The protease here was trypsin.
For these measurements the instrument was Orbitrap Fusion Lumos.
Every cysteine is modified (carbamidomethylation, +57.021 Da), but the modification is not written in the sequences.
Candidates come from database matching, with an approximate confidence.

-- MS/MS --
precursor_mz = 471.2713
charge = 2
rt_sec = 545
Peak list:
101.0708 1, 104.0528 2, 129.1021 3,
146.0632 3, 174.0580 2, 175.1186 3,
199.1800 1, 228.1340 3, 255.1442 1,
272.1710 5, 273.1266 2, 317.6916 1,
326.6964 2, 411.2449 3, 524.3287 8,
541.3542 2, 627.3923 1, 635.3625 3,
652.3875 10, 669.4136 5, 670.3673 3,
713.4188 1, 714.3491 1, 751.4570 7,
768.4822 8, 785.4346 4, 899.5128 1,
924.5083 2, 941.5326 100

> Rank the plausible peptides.
(ac)-MVQLRPR (confidence 0.99)

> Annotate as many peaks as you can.
immonium Q = 101.0708 | immonium M = 104.0528 | a1 = 146.0632 | b1 = 174.0580 | y1 = 175.1186 | y2-NH3 = 255.1442 | y2 = 272.1710 | b2 = 273.1266 | y5-NH3++ = 326.6964 | y3-NH3 = 411.2449 | y4-NH3 = 524.3287 | y4 = 541.3542 | y5-NH3 = 652.3875 | y5 = 669.4136 | b5 = 670.3673 | y6-NH3 = 751.4570 | y6 = 768.4822 | prec = 941.5326

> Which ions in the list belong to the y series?
y1, y2, y4, y5 and y6.

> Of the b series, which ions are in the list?
b1, b2 and b5.

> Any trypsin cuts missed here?
Zero.

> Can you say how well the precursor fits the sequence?
theoretical_mz=471.2711; error=+0.4 ppm.